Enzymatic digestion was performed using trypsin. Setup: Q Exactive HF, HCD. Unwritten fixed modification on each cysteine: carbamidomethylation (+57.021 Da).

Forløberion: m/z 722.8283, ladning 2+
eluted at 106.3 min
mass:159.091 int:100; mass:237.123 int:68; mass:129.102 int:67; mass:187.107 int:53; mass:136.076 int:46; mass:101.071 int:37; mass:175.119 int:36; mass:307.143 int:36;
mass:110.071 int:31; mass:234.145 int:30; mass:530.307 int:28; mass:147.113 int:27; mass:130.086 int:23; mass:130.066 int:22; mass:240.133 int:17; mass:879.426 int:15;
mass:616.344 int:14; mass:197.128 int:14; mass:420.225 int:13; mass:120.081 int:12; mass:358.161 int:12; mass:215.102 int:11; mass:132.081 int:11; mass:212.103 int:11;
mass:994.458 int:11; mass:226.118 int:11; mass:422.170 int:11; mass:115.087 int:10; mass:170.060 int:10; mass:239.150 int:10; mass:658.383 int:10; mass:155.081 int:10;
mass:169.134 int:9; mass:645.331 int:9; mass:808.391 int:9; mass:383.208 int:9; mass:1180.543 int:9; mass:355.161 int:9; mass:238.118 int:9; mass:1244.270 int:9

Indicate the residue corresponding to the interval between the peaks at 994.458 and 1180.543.
Taking the difference yields 186.085, in agreement with tryptophan (W), residue mass 186.079.

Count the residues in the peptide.
12 amino acid residues.

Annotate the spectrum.
175.119	y1+
530.307	y5+
645.331	y6+
808.391	y7+
879.426	y8+
994.458	y9+
1180.543	y10+
237.123	a2+
136.076	imm. Y
159.091	imm. W

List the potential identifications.
TYWDAYDGNAIR
Match confidence: 0.99
Competing matches: nothing close

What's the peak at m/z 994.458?
The peak at m/z 994.458 comes from y9+, that is, the last 9 residues (DAYDGNAIR), charge 1+.